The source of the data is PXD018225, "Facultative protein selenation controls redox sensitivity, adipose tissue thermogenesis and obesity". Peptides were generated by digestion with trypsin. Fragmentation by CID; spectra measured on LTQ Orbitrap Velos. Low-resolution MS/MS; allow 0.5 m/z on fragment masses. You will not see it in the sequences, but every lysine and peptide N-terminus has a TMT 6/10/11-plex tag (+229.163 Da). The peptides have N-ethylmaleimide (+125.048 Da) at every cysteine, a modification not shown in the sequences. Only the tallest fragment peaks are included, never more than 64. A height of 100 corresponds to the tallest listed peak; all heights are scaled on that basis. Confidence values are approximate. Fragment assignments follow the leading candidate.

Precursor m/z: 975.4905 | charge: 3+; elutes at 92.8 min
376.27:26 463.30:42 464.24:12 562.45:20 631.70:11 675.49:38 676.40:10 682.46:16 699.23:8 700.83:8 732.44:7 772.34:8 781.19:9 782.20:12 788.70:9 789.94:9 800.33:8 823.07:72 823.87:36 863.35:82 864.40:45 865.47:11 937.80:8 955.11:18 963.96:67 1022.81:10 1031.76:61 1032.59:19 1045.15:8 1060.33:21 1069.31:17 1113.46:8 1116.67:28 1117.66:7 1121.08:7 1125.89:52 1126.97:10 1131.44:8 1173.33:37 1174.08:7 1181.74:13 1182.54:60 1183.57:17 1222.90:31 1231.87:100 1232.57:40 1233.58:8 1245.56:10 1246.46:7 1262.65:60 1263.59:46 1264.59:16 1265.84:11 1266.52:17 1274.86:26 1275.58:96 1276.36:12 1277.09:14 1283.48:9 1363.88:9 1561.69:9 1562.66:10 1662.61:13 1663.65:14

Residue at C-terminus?
The residue is lysine (K).

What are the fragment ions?
376.27 is y1 | 463.30 is y2 | 562.45 is y3 | 675.49 is y4 | 1262.65 is y9 | 1363.88 is y10 | 682.46 is y10++ | 1031.76 is y17++ | 732.44 is b5 | 863.35 is b6 | 1245.56 is b9 | 1561.69 is b13 | 1662.61 is b14 | 937.80 is b16++ | 1069.31 is b18++ | 1125.89 is b19++ | 1231.87 is b21++ | 1275.58 is b22++ | 772.34 is b13-H2O++ | 823.07 is b14-H2O++ | 1116.67 is b19-H2O++ | 1173.33 is b20-H2O++ | 1222.90 is b21-H2O++ | 781.19 is b13++ or y13-H2O++ | 464.24 is y2 M+1 | 676.40 is y4 M+1 | 864.40 is b6 M+1 | 1246.46 is b9 M+1 | 1263.59 is y9 M+1 | 1562.66 is b13 M+1 | 1663.65 is b14 M+1

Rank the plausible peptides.
QASSEMPGCTGGTTPDDFILVSK
How sure: 0.99
Alternative assignments: none found

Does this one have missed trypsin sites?
No missed cleavages.

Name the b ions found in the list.
b5, b6, b9, b13, b14, b16, b18, b19, b21 and b22.

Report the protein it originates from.
TBC1 domain family member 5 (Tbc1d5, Q80XQ2), residues 716 to 738.

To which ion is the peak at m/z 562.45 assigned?
That's y3 at m/z 562.45, in other words the last 3 residues (VSK), charge 1+.